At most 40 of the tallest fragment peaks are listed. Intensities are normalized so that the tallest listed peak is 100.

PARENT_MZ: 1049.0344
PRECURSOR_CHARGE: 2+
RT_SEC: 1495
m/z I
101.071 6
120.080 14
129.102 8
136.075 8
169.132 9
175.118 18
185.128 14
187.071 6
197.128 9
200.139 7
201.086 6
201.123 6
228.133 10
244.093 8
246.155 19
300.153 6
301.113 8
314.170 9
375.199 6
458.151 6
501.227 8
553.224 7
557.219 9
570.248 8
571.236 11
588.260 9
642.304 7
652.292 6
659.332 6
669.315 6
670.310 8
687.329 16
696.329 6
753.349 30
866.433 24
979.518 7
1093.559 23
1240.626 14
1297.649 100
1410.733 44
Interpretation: VSSGENLIGFNILGSYAEAR
Assignment confidence: secure
Modifications: none
Mass error: +0.2 ppm
Intensity explained: 74%
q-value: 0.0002
Neutral mass: 2096.054 Da
Order taken from the database: V1-L7, S15-A17
Identified fragments:
* 120.080 = F immonium
* 136.075 = Y immonium
* 175.118 = y1
* 187.071 = GE internal
* 200.139 = NL-CO internal
* 201.086 = AE internal
* 228.133 = NL internal
* 244.093 = EN internal
* 246.155 = y2
* 301.113 = GEN internal
* 375.199 = y3
* 557.219 = b6-NH3
* 659.332 = a7
* 669.315 = b7-H2O
* 687.329 = b7
* 696.329 = y6
* 753.349 = y7
* 866.433 = y8
* 979.518 = y9
* 1093.559 = y10
* 1240.626 = y11
* 1297.649 = y12
* 1410.733 = y13

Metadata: The proteins had been digested by trypsin. Setup: Q Exactive HF, HCD.